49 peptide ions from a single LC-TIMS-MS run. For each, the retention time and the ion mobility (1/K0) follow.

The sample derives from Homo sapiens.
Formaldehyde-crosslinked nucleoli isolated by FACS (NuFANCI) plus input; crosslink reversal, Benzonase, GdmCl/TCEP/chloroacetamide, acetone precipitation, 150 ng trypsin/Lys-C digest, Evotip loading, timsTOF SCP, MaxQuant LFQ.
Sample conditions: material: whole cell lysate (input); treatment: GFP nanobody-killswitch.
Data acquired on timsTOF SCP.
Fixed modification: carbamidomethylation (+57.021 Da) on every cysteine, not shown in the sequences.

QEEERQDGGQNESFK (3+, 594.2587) RT 11.5 min; 1/K0 = 0.829
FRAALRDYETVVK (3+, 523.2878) RT 27.5 min; 1/K0 = 0.835
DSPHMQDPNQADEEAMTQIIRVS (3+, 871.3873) RT 42.2 min; 1/K0 = 0.962
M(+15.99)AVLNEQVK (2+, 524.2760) RT 18.3 min; 1/K0 = 0.876
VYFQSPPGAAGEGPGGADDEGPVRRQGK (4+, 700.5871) RT 25.5 min; 1/K0 = 0.965
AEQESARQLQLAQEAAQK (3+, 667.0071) RT 22.6 min; 1/K0 = 0.919
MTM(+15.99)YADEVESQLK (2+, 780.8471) RT 31.1 min; 1/K0 = 1.040
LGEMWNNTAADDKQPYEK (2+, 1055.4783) RT 27.1 min; 1/K0 = 1.178
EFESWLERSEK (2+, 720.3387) RT 31.5 min; 1/K0 = 1.041
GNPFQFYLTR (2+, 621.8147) RT 45.0 min; 1/K0 = 0.917
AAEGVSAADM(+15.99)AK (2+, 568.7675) RT 17.4 min; 1/K0 = 0.887
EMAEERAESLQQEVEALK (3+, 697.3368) RT 38.1 min; 1/K0 = 0.944
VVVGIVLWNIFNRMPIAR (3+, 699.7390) RT 63.2 min; 1/K0 = 0.941
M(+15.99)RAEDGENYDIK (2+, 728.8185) RT 16.6 min; 1/K0 = 1.018
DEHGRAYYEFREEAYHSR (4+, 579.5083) RT 20.3 min; 1/K0 = 0.828
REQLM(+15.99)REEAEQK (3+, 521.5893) RT 12.0 min; 1/K0 = 0.821
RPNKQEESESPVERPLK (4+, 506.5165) RT 13.1 min; 1/K0 = 0.818
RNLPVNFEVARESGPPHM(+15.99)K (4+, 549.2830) RT 25.7 min; 1/K0 = 0.823
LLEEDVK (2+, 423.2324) RT 18.8 min; 1/K0 = 0.780
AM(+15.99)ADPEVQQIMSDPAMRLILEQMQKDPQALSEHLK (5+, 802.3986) RT 57.6 min; 1/K0 = 1.021
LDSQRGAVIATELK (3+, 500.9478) RT 26.0 min; 1/K0 = 0.822
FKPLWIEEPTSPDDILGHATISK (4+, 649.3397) RT 48.0 min; 1/K0 = 0.905
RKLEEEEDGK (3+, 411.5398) RT 10.6 min; 1/K0 = 0.740
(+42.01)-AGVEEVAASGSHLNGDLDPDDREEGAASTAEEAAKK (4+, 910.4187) RT 35.4 min; 1/K0 = 1.128
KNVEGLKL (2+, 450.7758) RT 22.5 min; 1/K0 = 0.805
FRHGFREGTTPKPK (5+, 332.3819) RT 11.4 min; 1/K0 = 0.682
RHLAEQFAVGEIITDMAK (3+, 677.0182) RT 45.2 min; 1/K0 = 0.951
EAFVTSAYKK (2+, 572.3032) RT 18.1 min; 1/K0 = 0.919
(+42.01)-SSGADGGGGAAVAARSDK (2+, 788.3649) RT 13.1 min; 1/K0 = 1.120
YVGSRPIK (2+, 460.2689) RT 11.8 min; 1/K0 = 0.813
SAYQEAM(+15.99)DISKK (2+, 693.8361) RT 17.2 min; 1/K0 = 1.005
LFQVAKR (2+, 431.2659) RT 17.3 min; 1/K0 = 0.795
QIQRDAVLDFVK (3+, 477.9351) RT 36.0 min; 1/K0 = 0.769
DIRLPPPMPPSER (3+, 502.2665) RT 34.3 min; 1/K0 = 0.740
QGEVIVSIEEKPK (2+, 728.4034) RT 25.8 min; 1/K0 = 1.069
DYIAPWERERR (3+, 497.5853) RT 25.4 min; 1/K0 = 0.729
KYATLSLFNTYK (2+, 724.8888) RT 38.0 min; 1/K0 = 1.034
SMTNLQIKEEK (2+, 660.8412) RT 19.8 min; 1/K0 = 1.004
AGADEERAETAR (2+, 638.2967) RT 10.9 min; 1/K0 = 0.945
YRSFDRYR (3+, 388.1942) RT 13.6 min; 1/K0 = 0.702
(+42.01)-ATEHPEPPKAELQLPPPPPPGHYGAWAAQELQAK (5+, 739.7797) RT 43.9 min; 1/K0 = 1.018
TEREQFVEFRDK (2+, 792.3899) RT 21.1 min; 1/K0 = 1.036
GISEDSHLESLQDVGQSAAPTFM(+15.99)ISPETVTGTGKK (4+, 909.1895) RT 42.5 min; 1/K0 = 1.125
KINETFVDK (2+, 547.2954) RT 17.5 min; 1/K0 = 0.874
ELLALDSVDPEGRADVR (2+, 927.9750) RT 38.5 min; 1/K0 = 1.171
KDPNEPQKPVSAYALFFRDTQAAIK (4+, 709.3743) RT 42.4 min; 1/K0 = 1.017
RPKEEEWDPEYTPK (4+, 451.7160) RT 21.3 min; 1/K0 = 0.791
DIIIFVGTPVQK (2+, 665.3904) RT 46.6 min; 1/K0 = 1.022
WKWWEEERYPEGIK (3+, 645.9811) RT 36.8 min; 1/K0 = 0.892